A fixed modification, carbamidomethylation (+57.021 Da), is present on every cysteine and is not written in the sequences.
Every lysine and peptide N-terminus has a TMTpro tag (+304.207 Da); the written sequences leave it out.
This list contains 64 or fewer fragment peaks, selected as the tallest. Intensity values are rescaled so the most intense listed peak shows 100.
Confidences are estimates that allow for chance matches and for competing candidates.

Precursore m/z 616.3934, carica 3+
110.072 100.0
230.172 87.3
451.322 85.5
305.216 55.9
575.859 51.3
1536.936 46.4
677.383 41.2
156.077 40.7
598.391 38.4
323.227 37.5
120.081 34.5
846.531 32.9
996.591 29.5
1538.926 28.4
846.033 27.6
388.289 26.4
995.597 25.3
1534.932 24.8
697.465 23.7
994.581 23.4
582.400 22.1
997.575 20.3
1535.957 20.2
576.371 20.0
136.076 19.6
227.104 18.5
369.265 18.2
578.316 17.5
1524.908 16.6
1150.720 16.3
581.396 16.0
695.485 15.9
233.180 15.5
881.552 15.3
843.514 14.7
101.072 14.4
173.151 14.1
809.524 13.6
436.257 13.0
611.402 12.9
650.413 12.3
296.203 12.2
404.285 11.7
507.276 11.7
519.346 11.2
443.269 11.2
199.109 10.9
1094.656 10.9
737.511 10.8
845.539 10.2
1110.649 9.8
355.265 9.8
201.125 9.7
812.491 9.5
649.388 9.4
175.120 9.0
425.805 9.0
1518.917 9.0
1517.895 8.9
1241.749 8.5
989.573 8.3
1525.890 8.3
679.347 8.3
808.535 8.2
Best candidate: KIANDVFK 99%
PTMs: only the fixed ones
Elemental formula: C67[13C]21H146N14[15N]6O21
Calculated mass: 1846.1498 Da
Share of listed intensity explained: 27%
Protein's organism: Mus musculus
Observed mass: 1846.158 Da
Order taken from the database: A3-N4
Peak identities:
451.322 → y1
598.391 → y2
697.465 → y3
812.491 → y4
997.575 → y6
1110.649 → y7
737.511 → b1
369.265 → b1++
425.805 → b2++
1150.720 → b5
575.859 → b5++
120.081 → immonium F
305.216 → whole tag

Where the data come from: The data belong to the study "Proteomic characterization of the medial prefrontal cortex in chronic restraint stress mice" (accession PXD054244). Source organism: Mus musculus. The sample: material: medial prefrontal cortex. Proteins were subjected to digestion with trypsin. Recorded on Orbitrap Fusion Lumos.